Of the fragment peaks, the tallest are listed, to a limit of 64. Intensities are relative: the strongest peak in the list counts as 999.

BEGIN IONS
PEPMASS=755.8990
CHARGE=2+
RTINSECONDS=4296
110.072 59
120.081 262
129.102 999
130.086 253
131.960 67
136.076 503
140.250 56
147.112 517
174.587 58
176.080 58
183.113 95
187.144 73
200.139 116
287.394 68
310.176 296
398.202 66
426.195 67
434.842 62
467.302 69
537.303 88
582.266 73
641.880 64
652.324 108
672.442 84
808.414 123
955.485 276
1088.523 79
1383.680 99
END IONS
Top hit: KAENLFGVDNLYK, 0.99
Mods: none
Chemical formula: C69H107N17O21
Theoretical neutral mass: 1509.7827 Da
Explained intensity: 80%
Bond coverage: 8 of 12
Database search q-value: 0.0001
Protein match: Protein translocase subunit SecA (secA, O25475)
Residues: 277-289
Measured neutral mass: 1509.783 Da
Order not shown by the fragments: K1-A2, E3-L5, G7-V8
Annotation: 129.102: y1-18, 147.112: y1, 136.076: Y immonium, 310.176: y2, 955.485: y8, 120.081: F immonium, 130.086: y1-17, 808.414: y7, 200.139: b2, 652.324: y5, 183.113: b2-17, 537.303: y4, 1088.523: b10, 426.195: b4-17

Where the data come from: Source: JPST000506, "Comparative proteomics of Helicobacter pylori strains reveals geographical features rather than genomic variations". The sample: organism: Helicobacter pylori. Digestion of the proteins employed trypsin.